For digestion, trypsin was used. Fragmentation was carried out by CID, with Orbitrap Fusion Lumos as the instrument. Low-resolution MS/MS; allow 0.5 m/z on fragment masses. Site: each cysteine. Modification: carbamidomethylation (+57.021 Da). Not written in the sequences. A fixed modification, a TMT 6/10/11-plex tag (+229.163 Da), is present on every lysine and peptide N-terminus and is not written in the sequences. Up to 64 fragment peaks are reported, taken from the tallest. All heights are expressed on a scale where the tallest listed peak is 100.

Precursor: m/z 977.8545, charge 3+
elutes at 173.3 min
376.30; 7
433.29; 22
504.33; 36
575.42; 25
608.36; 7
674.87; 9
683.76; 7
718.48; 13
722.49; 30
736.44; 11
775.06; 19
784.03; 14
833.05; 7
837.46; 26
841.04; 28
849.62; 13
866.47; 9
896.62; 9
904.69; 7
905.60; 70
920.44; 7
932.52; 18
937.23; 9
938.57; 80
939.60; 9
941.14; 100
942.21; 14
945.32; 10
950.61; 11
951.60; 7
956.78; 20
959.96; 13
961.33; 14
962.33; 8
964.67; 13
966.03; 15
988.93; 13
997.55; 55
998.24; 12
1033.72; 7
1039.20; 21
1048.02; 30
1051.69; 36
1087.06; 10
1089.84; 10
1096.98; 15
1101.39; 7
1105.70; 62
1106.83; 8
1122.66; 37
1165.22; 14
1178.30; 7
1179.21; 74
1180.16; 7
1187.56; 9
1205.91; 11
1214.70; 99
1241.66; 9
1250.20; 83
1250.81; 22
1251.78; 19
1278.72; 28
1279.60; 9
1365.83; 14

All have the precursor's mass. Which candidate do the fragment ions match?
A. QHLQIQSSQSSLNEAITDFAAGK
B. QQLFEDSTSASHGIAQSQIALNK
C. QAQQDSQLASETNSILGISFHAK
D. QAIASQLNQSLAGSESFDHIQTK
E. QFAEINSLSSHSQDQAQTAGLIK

A, i.e. QHLQIQSSQSSLNEAITDFAAGK.

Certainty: 95%
Ions assigned: 941.14 b(15)^2, 1214.70 b(20)^2, 1250.20 b(21)^2, 938.57 y(7), 1179.21 b(19)^2, 905.60 b(14)^2, 1105.70 b(18)^2, 997.55 b(16)^2, 1122.66 y(9), 1051.69 y(8), 504.33 y(3), 1048.02 b(17)^2, 722.49 y(5), 841.04 b(13)^2, 1278.72 b(22)^2 or y(22)-H2O^2, 837.46 y(6), 575.42 y(4), 433.29 y(2), 1039.20 b(17)-H2O^2, 1365.83 y(11), 849.62 b(5), 718.48 b(4)-H2O or b(11)-H2O^2, 736.44 b(4), 939.60 y(7) iso1, 896.62 b(14)-H2O^2, 920.44 y(7)-H2O, 376.30 y(1), 608.36 b(3)